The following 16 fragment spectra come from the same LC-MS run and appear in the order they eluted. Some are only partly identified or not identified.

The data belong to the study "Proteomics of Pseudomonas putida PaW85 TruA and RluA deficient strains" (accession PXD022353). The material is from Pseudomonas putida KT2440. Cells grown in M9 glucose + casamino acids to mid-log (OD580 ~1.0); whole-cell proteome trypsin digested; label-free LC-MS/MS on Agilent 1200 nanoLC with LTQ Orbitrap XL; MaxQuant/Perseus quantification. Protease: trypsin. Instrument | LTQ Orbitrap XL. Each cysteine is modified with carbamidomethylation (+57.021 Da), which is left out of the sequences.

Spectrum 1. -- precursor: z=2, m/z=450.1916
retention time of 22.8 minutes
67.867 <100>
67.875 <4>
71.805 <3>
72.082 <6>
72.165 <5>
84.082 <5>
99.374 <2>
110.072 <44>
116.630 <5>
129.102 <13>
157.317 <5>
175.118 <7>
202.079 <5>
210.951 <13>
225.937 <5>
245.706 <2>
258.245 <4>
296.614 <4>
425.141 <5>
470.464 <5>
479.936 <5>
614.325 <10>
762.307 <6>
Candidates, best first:
#1 HGDDHYR 90%
Mass error: +0.5 ppm; Protein's organism: Pseudomonas putida; Observed mass: 898.369 Da; Order taken from the database: G2-D4, H5-Y6
Peak labels: 110.07 imm. H, 175.12 y(1), 762.31 y(6), 425.14 b(4)

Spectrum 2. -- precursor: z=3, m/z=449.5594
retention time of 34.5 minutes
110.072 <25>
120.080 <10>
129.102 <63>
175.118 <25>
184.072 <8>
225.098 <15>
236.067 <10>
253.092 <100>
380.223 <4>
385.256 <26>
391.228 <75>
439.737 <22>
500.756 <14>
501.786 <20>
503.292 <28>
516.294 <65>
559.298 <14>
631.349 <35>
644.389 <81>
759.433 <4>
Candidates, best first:
#1 NDDGSVKQGSLAR 99%
Mass error: -1.7 ppm; Protein's organism: Pseudomonas putida; Observed mass: 1345.656 Da; Order taken from the database: N1-D2, G4-V6, G9-A12
Peak labels: 631.35 y(6), 503.29 y(5), 175.12 y(1), 501.79 y(10)^2+, 559.30 y(11)^2+, 380.22 y(7)^2+, 759.43 y(7)

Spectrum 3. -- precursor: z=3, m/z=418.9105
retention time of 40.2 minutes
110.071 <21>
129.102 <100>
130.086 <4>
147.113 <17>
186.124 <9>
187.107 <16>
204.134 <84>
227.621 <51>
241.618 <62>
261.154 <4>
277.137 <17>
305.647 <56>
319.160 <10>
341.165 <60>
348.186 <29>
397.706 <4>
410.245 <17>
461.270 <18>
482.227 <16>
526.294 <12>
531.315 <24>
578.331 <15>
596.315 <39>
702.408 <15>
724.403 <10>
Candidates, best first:
#1 VGRAPDKLVDGK 99%
Mass error: +0.4 ppm; Observed mass: 1253.710 Da; Order taken from the database: G2-D6, L8-V9
Peak labels: 129.10 a(2), 204.13 y(2), 596.32 b(6), 531.32 y(5), 147.11 y(1), 410.25 b(8)-H2O^2+, 187.11 y(2)-NH3, 578.33 y(11)^2+, 526.29 b(10)^2+, 319.16 y(3), 724.40 b(7), 186.12 y(2)-H2O, 130.09 y(1)-NH3
Looks chimeric with: RMGHAGAIISGGK (3+), giving 261.15 y(3), 348.19 y(4), 461.27 y(5), 482.23 b(4)

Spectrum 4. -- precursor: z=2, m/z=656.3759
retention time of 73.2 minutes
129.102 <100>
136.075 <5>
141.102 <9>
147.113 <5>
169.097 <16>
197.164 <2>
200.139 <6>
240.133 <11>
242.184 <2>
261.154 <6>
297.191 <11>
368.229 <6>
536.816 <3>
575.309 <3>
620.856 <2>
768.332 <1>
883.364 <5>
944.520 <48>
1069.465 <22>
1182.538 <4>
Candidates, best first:
#1 APAKPMAAIVAGSK 90%
Mass error: -0.6 ppm; Protein's organism: Pseudomonas putida; Observed mass: 1310.737 Da; Order taken from the database: P5-S13
Peak labels: 129.10 y(1)-H2O, 944.52 y(10), 169.10 b(2), 240.13 b(3), 297.19 int PAK, 141.10 a(2), 368.23 b(4), 147.11 y(1), 536.82 y(11)^2+, 620.86 y(13)^2+

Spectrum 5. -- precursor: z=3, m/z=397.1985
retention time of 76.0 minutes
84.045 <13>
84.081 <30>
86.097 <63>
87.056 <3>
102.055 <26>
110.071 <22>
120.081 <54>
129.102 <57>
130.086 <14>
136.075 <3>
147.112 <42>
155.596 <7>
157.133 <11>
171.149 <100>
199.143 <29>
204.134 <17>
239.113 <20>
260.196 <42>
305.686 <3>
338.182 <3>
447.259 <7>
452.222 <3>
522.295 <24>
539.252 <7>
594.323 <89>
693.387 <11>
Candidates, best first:
#1 HTVNSEFDIK 99%
Mass error: -3.2 ppm; Protein's organism: Pseudomonas putida; Observed mass: 1188.574 Da; Order taken from the database: H1-T2, F7-D8
Peak labels: 86.10 imm. L/I, 129.10 y(1)-H2O, 120.08 imm. F, 260.20 y(2), 147.11 y(1), 84.08 imm. K-NH3, 102.06 imm. E, 522.30 y(4), 110.07 imm. H, 239.11 b(2), 130.09 y(1)-NH3, 84.05 imm. E-H2O, 539.25 b(5), 338.18 b(3), 452.22 b(4), 87.06 imm. N

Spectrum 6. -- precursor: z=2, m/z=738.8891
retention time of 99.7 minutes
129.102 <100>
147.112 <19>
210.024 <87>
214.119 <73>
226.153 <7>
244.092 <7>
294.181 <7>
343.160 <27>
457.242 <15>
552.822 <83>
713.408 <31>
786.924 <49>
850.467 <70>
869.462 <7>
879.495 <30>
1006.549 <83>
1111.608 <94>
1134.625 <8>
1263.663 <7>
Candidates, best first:
#1 VNEQGVIEDAKFK 99%
Mass error: +1.1 ppm; Protein's organism: Pseudomonas putida; Observed mass: 1475.764 Da; Order taken from the database: V1-N2, G5-V6, I7-K11
Peak labels: 129.10 y(1)-H2O, 1006.55 y(9), 214.12 b(2), 850.47 y(7), 343.16 b(3), 147.11 y(1), 1134.63 y(10), 1263.66 y(11), 294.18 y(2)

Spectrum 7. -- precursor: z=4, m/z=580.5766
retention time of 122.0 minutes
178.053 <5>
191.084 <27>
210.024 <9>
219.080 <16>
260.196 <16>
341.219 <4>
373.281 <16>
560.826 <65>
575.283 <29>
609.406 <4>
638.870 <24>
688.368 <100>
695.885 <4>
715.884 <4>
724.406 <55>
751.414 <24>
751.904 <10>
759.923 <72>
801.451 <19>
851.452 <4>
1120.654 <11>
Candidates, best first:
#1 SMVKEIIAGNGVGPNKDHVLLK 99%
Mass error: -0.3 ppm; Protein's organism: Pseudomonas putida; Observed mass: 2318.277 Da; Order taken from the database: S1-M2, V3-E5, G11-V12, G13-D17, H18-V19, L21-K22
Peak labels: 688.37 b(6), 759.92 y(15)^2+, 560.83 y(10)^2+, 724.41 y(14)^2+, 575.28 b(5), 191.08 a(2), 638.87 y(12)^2+, 751.41 y(15)-NH3^2+, 801.45 b(7), 260.20 y(2), 373.28 y(3), 219.08 b(2), 1120.65 y(10), 695.89 y(13)^2+, 609.41 y(5), 715.88 y(14)-NH3^2+

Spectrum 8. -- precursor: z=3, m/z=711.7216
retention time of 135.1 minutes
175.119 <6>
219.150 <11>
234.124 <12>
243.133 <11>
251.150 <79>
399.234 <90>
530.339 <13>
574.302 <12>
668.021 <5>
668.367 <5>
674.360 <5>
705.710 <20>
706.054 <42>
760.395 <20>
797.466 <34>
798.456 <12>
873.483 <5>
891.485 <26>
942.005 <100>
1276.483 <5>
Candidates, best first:
#1 LHTWARPDAVLLDDAGKVR 90%
Mass error: -2.9 ppm; Protein's organism: Pseudomonas putida; Observed mass: 2132.143 Da; Order taken from the database: L1-H2, W4-V10, A15-V18
Peak labels: 942.01 y(17)^2+, 251.15 b(2), 706.05 p-NH3^3+, 891.49 y(16)^2+, 705.71 p-H2O^3+, 760.40 y(7), 530.34 y(5), 574.30 b(10)^2+, 175.12 y(1), 873.48 y(8)

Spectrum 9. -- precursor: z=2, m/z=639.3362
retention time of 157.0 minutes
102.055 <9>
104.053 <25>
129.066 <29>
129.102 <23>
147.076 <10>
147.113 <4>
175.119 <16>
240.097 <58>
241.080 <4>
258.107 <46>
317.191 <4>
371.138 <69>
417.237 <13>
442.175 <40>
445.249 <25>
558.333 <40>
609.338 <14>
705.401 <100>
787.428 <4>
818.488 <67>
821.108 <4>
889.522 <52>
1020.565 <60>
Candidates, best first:
#1 EQMALFIQAAR 99%
Mass error: -1.5 ppm; Protein's organism: Pseudomonas putida; Observed mass: 1276.658 Da; Order taken from the database: E1-Q2
Peak labels: 705.40 y(6), 371.14 b(3)-H2O, 818.49 y(7), 1020.57 y(9), 240.10 b(2)-H2O, 889.52 y(8), 258.11 b(2), 442.18 b(4)-H2O, 558.33 y(5), 445.25 y(4), 104.05 imm. M, 175.12 y(1), 102.06 a(1), 241.08 b(2)-NH3, 317.19 y(3)

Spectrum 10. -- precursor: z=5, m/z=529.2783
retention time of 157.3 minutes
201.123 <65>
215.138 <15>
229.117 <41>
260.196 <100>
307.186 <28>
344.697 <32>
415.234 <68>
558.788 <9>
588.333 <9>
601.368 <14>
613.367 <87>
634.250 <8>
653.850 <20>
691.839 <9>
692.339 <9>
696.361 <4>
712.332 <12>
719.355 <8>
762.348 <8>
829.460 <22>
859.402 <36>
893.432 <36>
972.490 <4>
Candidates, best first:
#1 VELDVKFDFDKSVVKPNSYGDIK 60%
#2 other 40%
Observed mass: 2641.355 Da
Peak labels: 260.20 y(2), 201.12 a(2), 229.12 b(2), 893.43 y(8), 653.85 y(12)^2+, 696.36 y(18)^3+

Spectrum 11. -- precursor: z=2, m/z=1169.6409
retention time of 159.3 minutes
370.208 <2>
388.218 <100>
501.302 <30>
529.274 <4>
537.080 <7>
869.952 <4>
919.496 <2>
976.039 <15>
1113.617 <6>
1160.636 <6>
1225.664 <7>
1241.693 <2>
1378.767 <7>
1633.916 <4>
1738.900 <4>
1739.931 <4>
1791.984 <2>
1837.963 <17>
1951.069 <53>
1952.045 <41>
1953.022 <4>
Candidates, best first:
#1 GFAGTIASGVVHKGDEIVVLPSGK 45%
#2 GFAGTLASGVVHKGDEIVVLPSGK 45%
The sequence fits with Ile and with Leu.
Observed mass: 2337.267 Da
Peak labels (best match): 388.22 y(4), 1951.07 b(20), 501.30 y(5), 1837.96 b(19), 976.04 b(20)^2+, 1378.77 y(13), 1225.66 b(13), 1113.62 y(11), 1160.64 p-H2O^2+, 1738.90 b(18), 869.95 b(18)^2+, 529.27 b(6)-H2O, 1633.92 y(16), 370.21 y(4)-H2O, 919.50 b(19)^2+, 1791.98 y(18), 1241.69 y(12)

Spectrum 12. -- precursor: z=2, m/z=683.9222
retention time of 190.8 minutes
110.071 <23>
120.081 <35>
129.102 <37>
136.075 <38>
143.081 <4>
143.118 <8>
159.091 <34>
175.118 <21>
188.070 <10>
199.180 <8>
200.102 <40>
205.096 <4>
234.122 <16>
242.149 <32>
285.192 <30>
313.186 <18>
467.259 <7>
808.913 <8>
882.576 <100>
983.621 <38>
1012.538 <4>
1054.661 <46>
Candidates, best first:
#1 AAGLATPVLILTAR 90%
Mass error: -3.3 ppm; Protein's organism: Pseudomonas putida; Observed mass: 1365.830 Da; Order taken from the database: P7-A13
Peak labels: 882.58 y(8), 1054.66 y(10), 200.10 b(3), 983.62 y(9), 242.15 int AGL, 285.19 a(4), 175.12 y(1), 313.19 b(4), 467.26 b(6)-H2O, 143.08 b(2)

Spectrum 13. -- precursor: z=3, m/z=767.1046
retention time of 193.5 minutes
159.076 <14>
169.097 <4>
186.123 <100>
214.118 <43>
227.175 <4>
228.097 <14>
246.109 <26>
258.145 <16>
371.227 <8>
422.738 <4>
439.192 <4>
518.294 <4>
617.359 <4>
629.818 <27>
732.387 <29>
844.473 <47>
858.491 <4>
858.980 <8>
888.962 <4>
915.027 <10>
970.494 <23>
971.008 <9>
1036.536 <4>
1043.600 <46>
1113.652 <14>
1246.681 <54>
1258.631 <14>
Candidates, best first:
#1 NVSGIILLDKPLGFTSNAALQK 60%
#2 other 40%
Observed mass: 2298.292 Da
Peak labels: 186.12 a(2), 1246.68 y(12), 1043.60 y(20)^2+, 214.12 b(2), 258.15 y(2)-NH3, 915.03 y(17)^2+, 371.23 y(3)-NH3, 858.49 y(16)^2+, 1036.54 y(10), 227.18 int II

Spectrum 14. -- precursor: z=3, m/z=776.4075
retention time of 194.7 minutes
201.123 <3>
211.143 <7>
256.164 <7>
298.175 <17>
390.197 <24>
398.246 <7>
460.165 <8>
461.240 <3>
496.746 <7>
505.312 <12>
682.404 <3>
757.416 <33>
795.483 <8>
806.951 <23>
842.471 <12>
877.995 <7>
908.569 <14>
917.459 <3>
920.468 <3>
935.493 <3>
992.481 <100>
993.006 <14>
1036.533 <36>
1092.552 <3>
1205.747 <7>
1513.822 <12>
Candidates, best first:
#1 AALSDDAAVGGLQLKLDDLAKGDA 90%
Mass error: -0.4 ppm; Protein's organism: Pseudomonas putida; Observed mass: 2326.201 Da; Order taken from the database: A1-L3, G10-K15, L16-L19, K21-A24
Peak labels: 1036.53 y(21)^2+, 757.42 y(15)^2+, 390.20 y(4), 806.95 y(16)^2+, 993.01 y(20)^2+, 842.47 y(17)^2+, 1513.82 y(15), 256.16 b(3), 878.00 y(18)^2+, 935.49 y(19)^2+, 201.12 int LS, 917.46 y(9), 461.24 y(5)

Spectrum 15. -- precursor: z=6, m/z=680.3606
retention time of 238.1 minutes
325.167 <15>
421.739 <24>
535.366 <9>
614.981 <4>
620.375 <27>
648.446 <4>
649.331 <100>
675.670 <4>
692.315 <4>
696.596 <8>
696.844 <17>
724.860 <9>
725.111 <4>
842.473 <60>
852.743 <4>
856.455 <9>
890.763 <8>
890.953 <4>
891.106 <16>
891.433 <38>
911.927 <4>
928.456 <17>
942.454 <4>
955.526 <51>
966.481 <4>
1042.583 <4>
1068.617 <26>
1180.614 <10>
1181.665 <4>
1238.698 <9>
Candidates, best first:
#1 MTSTPKPLVLIILDGFGHSDIPEHNAIFAANKPVYDR 60%
#2 other 40%
Observed mass: 4076.120 Da
Peak labels: 649.33 y(5), 955.53 b(9), 1068.62 b(10), 928.46 y(25)^3+, 325.17 y(5)^2+, 1180.61 y(10), 856.46 b(8), 890.76 y(24)^3+, 648.45 int PKPLVL

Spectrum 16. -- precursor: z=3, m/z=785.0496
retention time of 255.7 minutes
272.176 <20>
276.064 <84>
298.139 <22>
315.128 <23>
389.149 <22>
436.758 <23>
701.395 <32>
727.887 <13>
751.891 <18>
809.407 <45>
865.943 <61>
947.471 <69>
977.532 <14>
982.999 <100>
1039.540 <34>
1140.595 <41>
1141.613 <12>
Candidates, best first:
#1 DCLAYIDEVWTDMRPLSLR 90%
Mass error: +1.2 ppm; Protein's organism: Pseudomonas putida; Observed mass: 2352.127 Da; Order taken from the database: D1-C2, E8-D12, M13-R19
Peak labels: 983.00 y(16)^2+, 276.06 b(2), 947.47 y(15)^2+, 865.94 y(14)^2+, 809.41 y(13)^2+, 1039.54 y(17)^2+, 436.76 y(7)^2+, 389.15 b(3), 751.89 y(12)^2+